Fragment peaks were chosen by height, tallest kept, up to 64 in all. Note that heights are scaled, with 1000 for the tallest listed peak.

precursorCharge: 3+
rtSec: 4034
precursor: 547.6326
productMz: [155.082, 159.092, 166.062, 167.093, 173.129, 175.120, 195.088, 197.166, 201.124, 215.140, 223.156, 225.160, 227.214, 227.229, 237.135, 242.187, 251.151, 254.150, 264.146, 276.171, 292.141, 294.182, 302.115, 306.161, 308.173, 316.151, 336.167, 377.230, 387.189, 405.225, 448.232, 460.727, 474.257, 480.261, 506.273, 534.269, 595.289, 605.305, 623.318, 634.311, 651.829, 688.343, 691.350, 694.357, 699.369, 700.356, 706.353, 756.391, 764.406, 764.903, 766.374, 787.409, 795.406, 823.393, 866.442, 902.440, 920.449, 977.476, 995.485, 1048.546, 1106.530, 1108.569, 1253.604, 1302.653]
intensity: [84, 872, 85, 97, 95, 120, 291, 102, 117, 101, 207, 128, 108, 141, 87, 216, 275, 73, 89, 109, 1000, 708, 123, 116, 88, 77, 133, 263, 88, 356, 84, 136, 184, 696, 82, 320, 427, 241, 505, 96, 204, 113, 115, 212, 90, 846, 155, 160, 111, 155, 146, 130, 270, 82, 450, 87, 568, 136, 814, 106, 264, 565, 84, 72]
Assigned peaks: 292.141: internal-PGH | 159.092: immonium W | 700.356: y12++ | 995.485: y8+ | 294.182: y2+ | 480.261: y3+ | 1108.569: y9+ | 623.318: y10++ | 866.442: y7+ | 595.289: y4+ | 405.225: internal-PGHL | 534.269: internal-PGHLE | 195.088: internal-GH | 251.151: internal-HL | 795.406: y6+ | 605.305: internal-PGHLEA | 242.187: b2+ | 694.357: y5+ | 223.156: internal-HL-CO | 651.829: y11++ | 764.903: y13++ isotope | 977.476: y8-H2O+ | 225.160: b2-NH3+ | 302.115: internal-DW | 201.124: internal-TV | 691.350: y12-H2O++ | 764.406: y13++ | 276.171: y2-H2O+ | 167.093: internal-GH-CO | 173.129: internal-TV-CO | 308.173: internal-GHL | 387.189: internal-ATVD | 155.082: internal-PG | 316.151: internal-TVD | 1302.653: y11+
Call: IKPGHLEATVDWFK, 99%
Modifications: none | Calculated monoisotopic mass: 1639.8722 Da | Error: +2.3 ppm | Explained intensity: 74% | Cleavages seen: 12 of 13 | Protein's organism: Danio rerio | Residues the ladder does not order: F13-K14

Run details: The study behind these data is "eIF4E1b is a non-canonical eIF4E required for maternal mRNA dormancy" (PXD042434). The analysed material came from Danio rerio. Proteolytic enzyme: trypsin. Precursors were fragmented using HCD.